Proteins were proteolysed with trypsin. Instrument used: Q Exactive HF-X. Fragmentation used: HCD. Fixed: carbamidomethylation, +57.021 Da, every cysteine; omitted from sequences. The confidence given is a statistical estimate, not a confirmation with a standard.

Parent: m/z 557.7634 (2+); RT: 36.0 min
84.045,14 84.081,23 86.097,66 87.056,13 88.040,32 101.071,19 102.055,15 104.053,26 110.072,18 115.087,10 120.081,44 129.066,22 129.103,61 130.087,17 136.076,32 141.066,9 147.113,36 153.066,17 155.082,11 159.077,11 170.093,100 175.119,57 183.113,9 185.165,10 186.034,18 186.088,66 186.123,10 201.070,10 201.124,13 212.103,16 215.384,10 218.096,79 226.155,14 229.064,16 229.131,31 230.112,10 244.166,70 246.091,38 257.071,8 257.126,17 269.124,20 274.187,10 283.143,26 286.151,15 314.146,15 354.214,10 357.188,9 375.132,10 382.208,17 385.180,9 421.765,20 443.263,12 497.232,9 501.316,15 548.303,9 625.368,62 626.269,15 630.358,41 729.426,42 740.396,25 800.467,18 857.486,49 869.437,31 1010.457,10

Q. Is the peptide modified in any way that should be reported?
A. No reportable modification.

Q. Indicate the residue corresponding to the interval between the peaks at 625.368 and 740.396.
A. Peak-to-peak difference 115.028; matches aspartate (D), residue mass 115.027.

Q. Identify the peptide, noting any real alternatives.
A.
1. NMEDPNGLPK [99%]

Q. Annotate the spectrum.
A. [(218.096, "a_2"), (244.166, "y_2"), (86.097, "Imm-L/I"), (625.368, "y_6"), (129.103, "y_1-H2O"), (246.091, "b_2"), (147.113, "y_1"), (88.040, "Imm-D"), (869.437, "y_8"), (104.053, "Imm-M"), (740.396, "y_7"), (84.081, "Imm-K-NH3"), (269.124, "int(PNG)"), (130.087, "y_1-NH3"), (382.208, "int(PNGL)"), (229.064, "b_2-NH3"), (102.055, "Imm-E"), (226.155, "y_2-H2O"), (84.045, "Imm-E-H2O"), (87.056, "a_1"), (375.132, "b_3")]

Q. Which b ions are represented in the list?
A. b2 and b3.